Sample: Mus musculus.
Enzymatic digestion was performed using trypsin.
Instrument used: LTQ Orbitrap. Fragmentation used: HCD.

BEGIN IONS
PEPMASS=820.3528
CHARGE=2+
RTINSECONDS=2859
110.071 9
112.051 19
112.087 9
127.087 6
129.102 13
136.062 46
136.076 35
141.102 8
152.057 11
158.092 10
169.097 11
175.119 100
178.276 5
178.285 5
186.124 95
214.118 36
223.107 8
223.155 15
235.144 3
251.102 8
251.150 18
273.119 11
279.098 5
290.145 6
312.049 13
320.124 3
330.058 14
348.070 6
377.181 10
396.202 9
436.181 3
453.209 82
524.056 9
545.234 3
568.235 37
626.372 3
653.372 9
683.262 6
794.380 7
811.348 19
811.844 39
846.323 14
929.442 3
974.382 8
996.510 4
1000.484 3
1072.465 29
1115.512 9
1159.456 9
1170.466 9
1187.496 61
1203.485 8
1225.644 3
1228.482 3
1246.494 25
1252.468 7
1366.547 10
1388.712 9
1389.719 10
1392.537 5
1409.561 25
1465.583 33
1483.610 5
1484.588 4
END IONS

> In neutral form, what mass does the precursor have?
(m/z − 1.00728) × 2 = 1638.691 Da.

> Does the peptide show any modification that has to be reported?
Negative.

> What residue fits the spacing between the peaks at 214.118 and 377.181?
Gap 163.063: tyrosine (Y), residue mass 163.063.

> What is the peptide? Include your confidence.
NVYSSSRYDDYDR
How sure: high, 99%
Close rivals: none found

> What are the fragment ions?
y1+ (175.12), y2+ (290.15), y3+ (453.21), y4+ (568.24), y5+ (683.26), y6+ (846.32), y8++ (545.23), b2+ (214.12), b3+ (377.18), b7+ (794.38), b9+ (1072.47), b10+ (1187.50), b12+ (1465.58), y1-NH3+ (158.09), y2-NH3+ (273.12), y3-NH3+ (436.18), y9-NH3+ (1159.46), y10-NH3+ (1246.49), y11-NH3+ (1409.56), b10-NH3+ (1170.47), a2+ (186.12), precursor-H2O++ (811.35), precursor-NH3++ (811.84), int. YS-CO (223.11), int. YS (251.10), int. YD (279.10), Imm-R-NH3 (112.09), Imm-Y (136.08)

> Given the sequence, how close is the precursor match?
A theoretical m/z of 820.3528 puts the error at 0.0 ppm.

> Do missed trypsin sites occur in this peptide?
1 missed, following R7.

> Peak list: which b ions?
b2, b3, b7, b9, b10 and b12.

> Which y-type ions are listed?
y1, y2, y3, y4, y5, y6 and y8.